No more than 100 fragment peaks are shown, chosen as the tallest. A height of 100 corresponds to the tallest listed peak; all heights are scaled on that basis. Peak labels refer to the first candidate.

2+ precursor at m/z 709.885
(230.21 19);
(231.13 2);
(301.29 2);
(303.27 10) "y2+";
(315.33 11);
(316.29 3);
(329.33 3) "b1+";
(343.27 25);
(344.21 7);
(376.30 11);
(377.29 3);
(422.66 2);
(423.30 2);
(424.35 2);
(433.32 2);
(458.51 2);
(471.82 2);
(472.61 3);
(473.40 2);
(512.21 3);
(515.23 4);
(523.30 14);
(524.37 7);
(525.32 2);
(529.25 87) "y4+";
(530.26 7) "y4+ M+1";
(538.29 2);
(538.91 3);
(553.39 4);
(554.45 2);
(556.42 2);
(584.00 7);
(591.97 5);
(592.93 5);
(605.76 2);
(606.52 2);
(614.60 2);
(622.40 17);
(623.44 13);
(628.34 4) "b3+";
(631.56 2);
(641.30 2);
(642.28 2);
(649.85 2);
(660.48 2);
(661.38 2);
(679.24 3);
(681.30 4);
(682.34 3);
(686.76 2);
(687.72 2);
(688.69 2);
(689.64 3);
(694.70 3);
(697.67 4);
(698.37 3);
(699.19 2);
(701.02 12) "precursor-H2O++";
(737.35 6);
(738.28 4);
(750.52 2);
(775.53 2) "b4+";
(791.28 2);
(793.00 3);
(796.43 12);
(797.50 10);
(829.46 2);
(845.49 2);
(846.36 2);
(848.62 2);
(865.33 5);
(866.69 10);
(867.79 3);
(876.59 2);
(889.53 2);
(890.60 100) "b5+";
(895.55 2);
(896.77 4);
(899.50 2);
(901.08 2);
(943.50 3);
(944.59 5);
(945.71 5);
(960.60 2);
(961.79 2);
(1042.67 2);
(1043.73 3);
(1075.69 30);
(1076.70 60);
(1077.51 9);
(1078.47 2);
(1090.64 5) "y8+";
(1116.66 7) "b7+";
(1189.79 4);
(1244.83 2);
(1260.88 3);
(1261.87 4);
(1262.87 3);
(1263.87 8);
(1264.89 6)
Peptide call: [TMT6plex]-VWIFDPEQR
Estimated confidence: high
Molecular formula: C64[13C]4H100N15[15N]O17
Cleavages seen: 5 of 8
Order not fixed by the main ion series: W2-I3, P6-E7, Q8-R9

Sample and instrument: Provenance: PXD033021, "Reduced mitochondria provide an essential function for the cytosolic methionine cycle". Sample origin: Paratrimastix pyriformis. enzyme=trypsin. Acquisition: CID on Orbitrap Fusion. Expect fragment mass errors of up to 0.5 m/z.